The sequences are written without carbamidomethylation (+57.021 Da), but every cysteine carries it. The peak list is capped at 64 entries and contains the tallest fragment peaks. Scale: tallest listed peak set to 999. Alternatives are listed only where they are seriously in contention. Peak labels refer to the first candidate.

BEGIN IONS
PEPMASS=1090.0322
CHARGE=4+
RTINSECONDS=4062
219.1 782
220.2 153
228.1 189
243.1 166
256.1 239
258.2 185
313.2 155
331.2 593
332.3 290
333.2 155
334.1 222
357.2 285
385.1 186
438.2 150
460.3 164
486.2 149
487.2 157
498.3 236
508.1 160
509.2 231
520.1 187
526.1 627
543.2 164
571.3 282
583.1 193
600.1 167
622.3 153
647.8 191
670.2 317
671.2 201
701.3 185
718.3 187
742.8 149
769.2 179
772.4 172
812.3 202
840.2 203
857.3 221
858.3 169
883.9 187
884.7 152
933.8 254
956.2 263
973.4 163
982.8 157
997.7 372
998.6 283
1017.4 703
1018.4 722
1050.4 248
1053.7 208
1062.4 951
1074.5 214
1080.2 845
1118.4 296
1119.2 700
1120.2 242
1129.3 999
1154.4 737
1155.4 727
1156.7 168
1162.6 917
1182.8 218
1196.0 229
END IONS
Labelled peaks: 1129.3 = y28^3, 1080.2 = y27^3, 219.1 = b2, 1154.4 = y19^2, 526.1 = y8^2, 331.2 = y2, 997.7 = y16^2, 1118.4 = b21^2 or y18^2, 1050.4 = y8, 1182.8 = b22^2, 647.8 = y10^2, 718.3 = b7, 883.9 = y22^3, 701.3 = b7-17, 543.2 = y4-17, 973.4 = b10, 313.2 = y2-18, 486.2 = b5-17
Potential peptides: {"AFINGNTGVVFGEWSEIQTAIEENQSKIEDYVVENDRR": "90%"}
PTMs: none; Mass error: +1.4 ppm; Matched intensity: 36%; Backbone bonds with an ion: 10 of 37; From protein: 2,3,4,5-tetrahydropyridine-2,6-dicarboxylate N-acetyltransferase (dapH, O34981); Precursor neutral mass: 4356.100 Da; Order not shown by the fragments: A1-F2, I3-T7, G8-V10, G12-E16, I17-T19, A20-E22, E23-I28, E29-D30, Y31-D36

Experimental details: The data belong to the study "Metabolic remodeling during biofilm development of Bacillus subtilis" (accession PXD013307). The sample originates from Bacillus subtilis subsp. subtilis NCIB 3610 = ATCC 6051 = DSM 10. Sample conditions: strain: NCIB 3610; material: pellicle biofilm cells; time: 28 h. Protease for the digest: trypsin. Fragmentation used: HCD. Fragment m/z values are accurate only to about 0.5.